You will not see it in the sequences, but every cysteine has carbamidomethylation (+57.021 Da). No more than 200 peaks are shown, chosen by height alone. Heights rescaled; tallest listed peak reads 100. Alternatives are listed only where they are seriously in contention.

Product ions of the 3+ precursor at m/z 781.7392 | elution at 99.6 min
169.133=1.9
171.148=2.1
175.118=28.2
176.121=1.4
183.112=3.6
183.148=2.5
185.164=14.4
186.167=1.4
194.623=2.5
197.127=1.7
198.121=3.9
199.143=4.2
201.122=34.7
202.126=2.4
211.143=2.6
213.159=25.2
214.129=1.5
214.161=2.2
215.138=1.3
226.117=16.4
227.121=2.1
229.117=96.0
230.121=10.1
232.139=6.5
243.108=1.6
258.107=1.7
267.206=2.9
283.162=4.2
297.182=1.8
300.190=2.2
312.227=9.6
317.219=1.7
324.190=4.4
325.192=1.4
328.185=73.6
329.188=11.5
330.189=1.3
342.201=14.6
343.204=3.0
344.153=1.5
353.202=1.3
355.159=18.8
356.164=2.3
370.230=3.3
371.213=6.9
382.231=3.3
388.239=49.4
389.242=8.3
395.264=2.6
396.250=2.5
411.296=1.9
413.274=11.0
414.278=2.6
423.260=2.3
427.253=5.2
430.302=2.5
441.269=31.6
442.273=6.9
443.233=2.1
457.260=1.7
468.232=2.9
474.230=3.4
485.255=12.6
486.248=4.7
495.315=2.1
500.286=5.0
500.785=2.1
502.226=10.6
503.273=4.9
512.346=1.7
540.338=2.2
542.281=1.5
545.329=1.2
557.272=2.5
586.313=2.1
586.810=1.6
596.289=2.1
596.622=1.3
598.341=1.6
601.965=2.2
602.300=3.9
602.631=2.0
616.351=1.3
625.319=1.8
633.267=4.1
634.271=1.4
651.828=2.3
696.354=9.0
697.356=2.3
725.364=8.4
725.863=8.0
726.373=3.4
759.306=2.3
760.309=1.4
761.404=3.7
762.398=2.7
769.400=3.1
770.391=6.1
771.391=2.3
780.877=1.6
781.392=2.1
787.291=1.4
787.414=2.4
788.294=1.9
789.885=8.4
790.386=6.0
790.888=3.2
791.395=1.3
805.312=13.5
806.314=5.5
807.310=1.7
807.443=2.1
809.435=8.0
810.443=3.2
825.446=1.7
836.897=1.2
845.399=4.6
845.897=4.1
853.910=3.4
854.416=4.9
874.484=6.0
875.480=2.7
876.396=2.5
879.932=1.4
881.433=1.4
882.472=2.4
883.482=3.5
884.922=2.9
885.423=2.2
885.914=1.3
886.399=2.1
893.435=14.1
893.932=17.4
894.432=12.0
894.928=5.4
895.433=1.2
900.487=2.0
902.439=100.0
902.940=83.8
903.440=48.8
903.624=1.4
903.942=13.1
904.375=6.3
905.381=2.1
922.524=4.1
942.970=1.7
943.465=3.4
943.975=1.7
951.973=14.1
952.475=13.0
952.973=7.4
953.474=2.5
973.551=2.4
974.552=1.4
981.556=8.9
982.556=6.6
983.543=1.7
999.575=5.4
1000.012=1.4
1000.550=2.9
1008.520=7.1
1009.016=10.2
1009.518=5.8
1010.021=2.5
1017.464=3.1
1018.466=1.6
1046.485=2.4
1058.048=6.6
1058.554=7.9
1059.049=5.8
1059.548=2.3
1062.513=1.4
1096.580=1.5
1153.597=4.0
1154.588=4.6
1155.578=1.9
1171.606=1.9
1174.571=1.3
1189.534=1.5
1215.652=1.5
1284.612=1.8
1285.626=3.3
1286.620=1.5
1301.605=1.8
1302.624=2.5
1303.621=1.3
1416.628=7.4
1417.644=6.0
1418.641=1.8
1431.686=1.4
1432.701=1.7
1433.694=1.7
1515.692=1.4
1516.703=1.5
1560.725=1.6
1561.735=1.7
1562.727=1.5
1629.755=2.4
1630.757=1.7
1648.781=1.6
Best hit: VEVLVPQEFMGDVIGNLN[+0.9840]GRR, probability 99%
Elemental formula: C102H167N29O32S | Precursor mass error: -4.0 ppm | Protein match: Elongation factor G (fusA, A0A0K2G9I2) | Protein's organism: Nitrospira moscoviensis | Order taken from the database: V1-E2, G11-D12, V13-I14, G15-N16, L17-N18, G19-R20
Assigned peaks:
ion	m/z
internal-VP-CO	169.133
y1	175.118
y1 iso1	176.121
internal-VL-CO	185.164
internal-VL-CO iso1	186.167
y3²⁺	194.623
internal-VP	197.127
internal-PQ-CO	198.121
a2	201.122
a2 iso1	202.126
internal-VL	213.159
internal-GR	214.129
internal-VL iso1	214.161
internal-PQ	226.117
internal-PQ iso1	227.121
b2	229.117
b2 iso1	230.121
internal-QE	258.107
a3	300.190
internal-VLV	312.227
internal-EVL-H2O	324.190
internal-EVL-H2O iso1	325.192
b3	328.185
b3 iso1	329.188
b3 iso2	330.189
internal-EVL	342.201
internal-EVL iso1	343.204
internal-PQE	355.159
internal-PQE iso1	356.164
y3-H2O	370.230
y3-NH3	371.213
y3	388.239
y3 iso1	389.242
a4	413.274
a4 iso1	414.278
b4-H2O	423.260
b4	441.269
b4 iso1	442.273
y4-H2O	485.255
y9²⁺	500.286
y9²⁺ iso1	500.785
internal-PQEF	502.226
b5	540.338
y11²⁺	586.313
y11²⁺ iso1	586.810
y5	616.351
internal-PQEFM	633.267
internal-PQEFM iso1	634.271
y12²⁺	651.828
y13²⁺	725.364
y13²⁺ iso1	725.863
y7-NH3	770.391
y7-NH3 iso1	771.391
y7	787.414
y14²⁺	789.885
y14²⁺ iso1	790.386
y14²⁺ iso2	790.888
y14²⁺ iso3	791.395
y15-NH3²⁺	845.399
y15-NH3²⁺ iso1	845.897
y15²⁺	853.910
y15²⁺ iso1	854.416
y16-H2O²⁺	893.435
y16-NH3²⁺	893.932
y16-NH3²⁺ iso1	894.432
y16-NH3²⁺ iso2	894.928
y16-NH3²⁺ iso3	895.433
y16²⁺	902.439
y16²⁺ iso1	902.940
y16²⁺ iso2	903.440
y16²⁺ iso3	903.942
y17-H2O²⁺	942.970
y17-NH3²⁺	943.465
y17-NH3²⁺ iso1	943.975
y17²⁺	951.973
y17²⁺ iso1	952.475
y17²⁺ iso2	952.973
y17²⁺ iso3	953.474
y18²⁺	1008.520
y18²⁺ iso1	1009.016
y18²⁺ iso2	1009.518
y18²⁺ iso3	1010.021
y19²⁺	1058.048
y19²⁺ iso1	1058.554
y19²⁺ iso2	1059.049
y19²⁺ iso3	1059.548
y10-H2O	1096.580
y11-H2O	1153.597
b10-H2O	1154.588
y11	1171.606
y12-NH3	1285.626
y12-NH3 iso1	1286.620
y13-NH3	1432.701
y13-NH3 iso1	1433.694
y14-NH3	1561.735
y14-NH3 iso1	1562.727

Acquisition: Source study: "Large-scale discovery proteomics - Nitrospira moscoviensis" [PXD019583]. The sample comes from Nitrospira moscoviensis. Sample conditions: run type: fraction series; strain: M-1; genome: NZ_CP011801.1; material: cells; medium: NOB mineral salts medium with nitrite; setting: membrane bioreactor, steady state; extract: soluble protein fraction, high pH reversed-phase fractionated; fraction: high pH fraction 6. Proteolytic enzyme: trypsin. Instrument | Q Exactive.